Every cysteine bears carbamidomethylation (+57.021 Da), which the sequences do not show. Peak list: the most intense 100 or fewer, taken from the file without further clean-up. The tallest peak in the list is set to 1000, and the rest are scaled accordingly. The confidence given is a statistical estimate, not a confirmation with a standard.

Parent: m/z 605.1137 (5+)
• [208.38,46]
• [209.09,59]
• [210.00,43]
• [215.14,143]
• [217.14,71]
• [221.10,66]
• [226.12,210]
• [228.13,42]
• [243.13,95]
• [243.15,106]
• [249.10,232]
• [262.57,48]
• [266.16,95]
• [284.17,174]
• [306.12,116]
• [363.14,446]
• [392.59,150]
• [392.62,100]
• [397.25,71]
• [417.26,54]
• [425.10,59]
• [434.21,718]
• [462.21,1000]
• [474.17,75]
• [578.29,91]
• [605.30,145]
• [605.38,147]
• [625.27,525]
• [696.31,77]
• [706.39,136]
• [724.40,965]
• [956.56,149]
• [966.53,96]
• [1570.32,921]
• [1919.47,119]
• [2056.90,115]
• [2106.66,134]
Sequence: [Gln->pyro-Glu]-QHGGVYACFIRPSILELMNKPTELHK 90%
Calculated monoisotopic mass: 3020.5365 Da; Precursor error: -1.4 ppm; Bond coverage: 10 of 25; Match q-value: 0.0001; Precursor neutral mass: 3020.532 Da
Interpreted peaks: 284.17 -> y2; 397.25 -> y3; 724.40 -> y6; 966.53 -> y8; 249.10 -> b2; 306.12 -> b3; 363.14 -> b4; 462.21 -> b5; 625.27 -> b6; 696.31 -> b7; 266.16 -> y2-H2O; 706.39 -> y6-H2O; 221.10 -> a2; 434.21 -> a5; 215.14 -> internal LE-CO; 243.13 -> internal LE; 243.15 -> internal NK; 417.26 -> internal FIR; 578.29 -> internal PTELH

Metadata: Species of origin: Schistosoma mansoni. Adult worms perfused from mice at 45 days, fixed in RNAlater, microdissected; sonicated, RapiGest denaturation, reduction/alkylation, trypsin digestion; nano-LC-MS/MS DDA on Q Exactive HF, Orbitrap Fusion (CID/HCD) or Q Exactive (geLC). Sample details: material: esophageal fragment; time: adult, 45 days after mouse infection. Cleaved with trypsin.